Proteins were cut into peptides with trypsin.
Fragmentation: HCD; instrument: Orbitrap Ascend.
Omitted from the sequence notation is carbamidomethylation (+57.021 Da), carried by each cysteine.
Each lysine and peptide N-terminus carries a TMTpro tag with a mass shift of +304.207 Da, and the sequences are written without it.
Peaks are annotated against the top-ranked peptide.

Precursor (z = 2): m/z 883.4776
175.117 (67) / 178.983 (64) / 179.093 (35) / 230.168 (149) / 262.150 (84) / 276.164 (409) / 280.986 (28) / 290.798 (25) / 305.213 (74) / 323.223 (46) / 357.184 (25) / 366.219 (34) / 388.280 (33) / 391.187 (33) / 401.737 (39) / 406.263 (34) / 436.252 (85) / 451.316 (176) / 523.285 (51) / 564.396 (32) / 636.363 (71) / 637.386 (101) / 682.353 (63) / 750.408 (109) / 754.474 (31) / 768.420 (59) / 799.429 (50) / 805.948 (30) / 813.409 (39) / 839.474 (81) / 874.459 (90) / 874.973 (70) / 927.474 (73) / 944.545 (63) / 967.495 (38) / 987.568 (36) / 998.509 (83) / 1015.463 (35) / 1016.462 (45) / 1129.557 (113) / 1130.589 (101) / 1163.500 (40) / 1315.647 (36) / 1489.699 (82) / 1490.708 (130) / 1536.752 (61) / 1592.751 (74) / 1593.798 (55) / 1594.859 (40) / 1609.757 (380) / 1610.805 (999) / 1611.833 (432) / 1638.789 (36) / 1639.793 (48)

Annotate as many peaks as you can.
y1 = 451.32, y2 = 637.39, y3 = 768.42, y4 = 839.47, y6 = 1130.59, b1 = 436.25, b2 = 523.29, b3 = 636.36, b4 = 799.43, b5 = 927.47, b6 = 998.51, b7 = 1129.56, b8 = 1315.65, prec-H2O²⁺ = 874.46, prec-NH3²⁺ = 874.97, cleaved tag = 305.21

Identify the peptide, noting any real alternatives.
MSIYQAMWK 99%

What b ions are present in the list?
b1, b2, b3, b4, b5, b6, b7 and b8.

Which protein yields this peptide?
Epiplakin (EPPK1, P58107, Homo sapiens), residues 2243 to 2251; it is shared, with other genes numbering 1.